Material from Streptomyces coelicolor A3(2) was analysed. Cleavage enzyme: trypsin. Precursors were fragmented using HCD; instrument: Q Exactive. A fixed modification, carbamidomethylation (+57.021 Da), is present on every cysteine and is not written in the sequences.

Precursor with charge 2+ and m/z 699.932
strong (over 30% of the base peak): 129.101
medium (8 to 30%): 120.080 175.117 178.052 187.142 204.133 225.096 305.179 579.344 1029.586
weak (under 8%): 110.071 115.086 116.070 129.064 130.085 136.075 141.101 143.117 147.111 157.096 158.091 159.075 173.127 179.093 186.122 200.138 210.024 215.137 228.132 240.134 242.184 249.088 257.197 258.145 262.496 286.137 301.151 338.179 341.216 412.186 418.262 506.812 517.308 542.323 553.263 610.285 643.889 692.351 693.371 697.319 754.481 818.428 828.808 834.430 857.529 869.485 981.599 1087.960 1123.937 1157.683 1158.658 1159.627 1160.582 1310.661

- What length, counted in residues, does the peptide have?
  The peptide is 13 residues long.

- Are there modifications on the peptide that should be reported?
  None.

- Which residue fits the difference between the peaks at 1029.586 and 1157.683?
  Between the peaks lies a gap of 128.097, matching lysine (K), for which the residue mass is 128.095.

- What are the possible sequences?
  #1 IKKGDLVQVITGK: 99%

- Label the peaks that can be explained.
  129.101 is y(1)-H2O+, 130.085 is y(1)-NH3+, 147.111 is y(1)+, 186.122 is y(2)-H2O+, 204.133 is y(2)+, 242.184 is b(2)+, 286.137 is int(GDL), 305.179 is y(3)+, 341.216 is int(LVQ), 418.262 is y(4)+, 542.323 is b(5)+, 579.344 is y(11)++, 754.481 is b(7)+, 981.599 is b(9)+, 1029.586 is y(10)+, 1157.683 is y(11)+

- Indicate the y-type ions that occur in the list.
  y1, y2, y3, y4, y10 and y11.